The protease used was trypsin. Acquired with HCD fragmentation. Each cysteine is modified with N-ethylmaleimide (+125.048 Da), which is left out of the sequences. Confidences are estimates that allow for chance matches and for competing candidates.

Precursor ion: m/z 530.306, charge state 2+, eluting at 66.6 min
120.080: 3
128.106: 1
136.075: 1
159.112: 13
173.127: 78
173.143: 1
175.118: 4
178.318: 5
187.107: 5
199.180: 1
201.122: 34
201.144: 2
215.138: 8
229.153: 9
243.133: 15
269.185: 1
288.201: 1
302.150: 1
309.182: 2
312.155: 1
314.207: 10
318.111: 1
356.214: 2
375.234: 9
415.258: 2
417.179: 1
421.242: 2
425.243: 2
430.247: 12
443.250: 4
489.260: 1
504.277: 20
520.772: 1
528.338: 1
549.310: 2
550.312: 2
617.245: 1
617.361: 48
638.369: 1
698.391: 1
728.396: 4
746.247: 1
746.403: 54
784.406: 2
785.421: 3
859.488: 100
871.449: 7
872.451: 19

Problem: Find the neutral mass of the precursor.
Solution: Neutral mass = 2 × (m/z − 1.00728) = 1058.597 Da.

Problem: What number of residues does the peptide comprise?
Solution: The peptide is 9 residues long.

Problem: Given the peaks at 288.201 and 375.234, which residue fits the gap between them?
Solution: The match is serine (S): gap 87.033, residue mass 87.032.

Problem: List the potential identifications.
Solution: SILELESLR, probability 0.85; alternatively SLLELESLR, probability 0.10
The sequence fits with Ile and with Leu.

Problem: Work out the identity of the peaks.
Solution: 859.488 (y7), 173.127 (a2), 746.403 (y6), 617.361 (y5), 201.122 (b2), 504.277 (y4), 243.133 (LE internal), 430.247 (y7(2+)), 314.207 (b3), 375.234 (y3), 215.138 (LE-CO internal), 443.250 (b4), 175.118 (y1), 728.396 (y6-H2O), 425.243 (b4-H2O), 421.242 (y7-H2O(2+)), 309.182 (y5(2+)), 288.201 (y2)

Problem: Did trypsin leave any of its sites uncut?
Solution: None present.

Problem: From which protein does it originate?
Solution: Dipeptidyl aminopeptidase (FGENESH: predicted gene_9.36, A0A0K3CGM0, Rhodotorula toruloides), residues 620 to 628; number of other genes with the same peptide: 1.

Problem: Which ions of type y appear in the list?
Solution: y1, y2, y3, y4, y5, y6 and y7.